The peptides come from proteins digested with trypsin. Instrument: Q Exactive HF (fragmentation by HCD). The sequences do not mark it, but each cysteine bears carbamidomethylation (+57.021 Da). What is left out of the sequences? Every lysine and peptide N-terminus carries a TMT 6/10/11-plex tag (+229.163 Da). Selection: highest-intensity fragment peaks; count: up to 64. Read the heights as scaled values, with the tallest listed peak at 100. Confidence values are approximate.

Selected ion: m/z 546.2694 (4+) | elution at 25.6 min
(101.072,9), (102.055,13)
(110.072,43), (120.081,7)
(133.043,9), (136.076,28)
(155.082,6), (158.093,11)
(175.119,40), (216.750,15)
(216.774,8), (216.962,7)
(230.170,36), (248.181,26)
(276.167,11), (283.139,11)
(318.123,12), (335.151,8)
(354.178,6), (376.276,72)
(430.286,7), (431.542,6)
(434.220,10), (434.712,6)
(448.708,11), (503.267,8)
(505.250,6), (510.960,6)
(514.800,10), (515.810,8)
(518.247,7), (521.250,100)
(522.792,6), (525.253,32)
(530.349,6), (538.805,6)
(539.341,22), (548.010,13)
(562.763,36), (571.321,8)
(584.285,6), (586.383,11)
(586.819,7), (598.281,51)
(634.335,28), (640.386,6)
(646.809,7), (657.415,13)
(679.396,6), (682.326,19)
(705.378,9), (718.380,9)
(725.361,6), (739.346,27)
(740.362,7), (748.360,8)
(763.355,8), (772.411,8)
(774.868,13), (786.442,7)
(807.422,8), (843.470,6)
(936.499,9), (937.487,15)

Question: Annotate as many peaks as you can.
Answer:
175.119 y1 +R
335.151 y2 +C
434.220 y3 +V
521.250 y4 +S
634.335 y5 +I
705.378 y6 +A
448.708 b5^2+
505.250 b6^2+ +L
562.763 b7^2+ +D
598.281 b8^2+ +A
646.809 b9^2+ +P
431.542 b9^3+
682.326 b10^2+ +A
739.346 b11^2+ +N
774.868 b12^2+ +A
158.093 y1-NH3
318.123 y2-NH3
571.321 a3
283.139 internal PAN
354.178 internal APAN
110.072 Imm-H
133.043 Imm-C(cam)
230.170 intact tag

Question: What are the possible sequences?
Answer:
* TMHCHLDAPANAISVCR [99%]

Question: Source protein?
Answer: GATOR2 complex protein WDR24 (Wdr24, A0A8I6AND7), residues 20 to 36.

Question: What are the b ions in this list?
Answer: b5, b6, b7, b8, b9, b10, b11 and b12.

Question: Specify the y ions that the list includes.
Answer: y1, y2, y3, y4, y5 and y6.

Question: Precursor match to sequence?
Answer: We calculate m/z 546.2684, so the error is +1.9 ppm.